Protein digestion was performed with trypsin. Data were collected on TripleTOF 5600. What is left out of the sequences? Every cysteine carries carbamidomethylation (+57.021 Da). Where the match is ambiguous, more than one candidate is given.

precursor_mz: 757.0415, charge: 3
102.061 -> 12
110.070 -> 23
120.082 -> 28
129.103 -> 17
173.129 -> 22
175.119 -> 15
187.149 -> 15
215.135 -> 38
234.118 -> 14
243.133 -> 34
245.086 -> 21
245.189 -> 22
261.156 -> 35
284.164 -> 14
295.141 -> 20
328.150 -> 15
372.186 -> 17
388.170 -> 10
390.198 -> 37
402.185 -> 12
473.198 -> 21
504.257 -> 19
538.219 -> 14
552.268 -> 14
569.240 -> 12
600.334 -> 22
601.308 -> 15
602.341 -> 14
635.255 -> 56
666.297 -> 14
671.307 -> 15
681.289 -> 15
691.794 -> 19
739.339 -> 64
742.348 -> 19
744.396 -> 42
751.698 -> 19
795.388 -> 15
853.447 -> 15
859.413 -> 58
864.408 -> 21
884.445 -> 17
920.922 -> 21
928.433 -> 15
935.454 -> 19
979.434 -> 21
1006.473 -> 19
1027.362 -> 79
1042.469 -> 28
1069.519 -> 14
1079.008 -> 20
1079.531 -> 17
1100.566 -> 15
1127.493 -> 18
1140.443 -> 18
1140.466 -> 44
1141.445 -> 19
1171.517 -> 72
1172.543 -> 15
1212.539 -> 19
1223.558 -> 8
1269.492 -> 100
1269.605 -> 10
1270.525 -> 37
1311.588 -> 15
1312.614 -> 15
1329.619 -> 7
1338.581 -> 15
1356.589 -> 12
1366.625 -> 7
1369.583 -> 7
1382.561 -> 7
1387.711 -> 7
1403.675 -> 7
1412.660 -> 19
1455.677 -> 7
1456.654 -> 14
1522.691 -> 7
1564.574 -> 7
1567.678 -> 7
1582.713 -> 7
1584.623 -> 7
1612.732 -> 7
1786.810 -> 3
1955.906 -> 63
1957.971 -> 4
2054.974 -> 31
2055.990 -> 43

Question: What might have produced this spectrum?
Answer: LTVDDELRTGYFN[Deamidated]GSPLEGGK - high

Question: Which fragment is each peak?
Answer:
120.08 Imm-F
129.10 y1-H2O
215.14 b2
261.16 y3
372.19 y4-H2O
390.20 y4
600.33 y6
742.35 y14^2
744.40 y8
859.41 y9
920.92 y17^2
1006.47 y10
1069.52 y20-H2O^2
1100.57 b10
1582.71 b14
1955.91 y18
2054.97 y19
2055.99 y19 isotope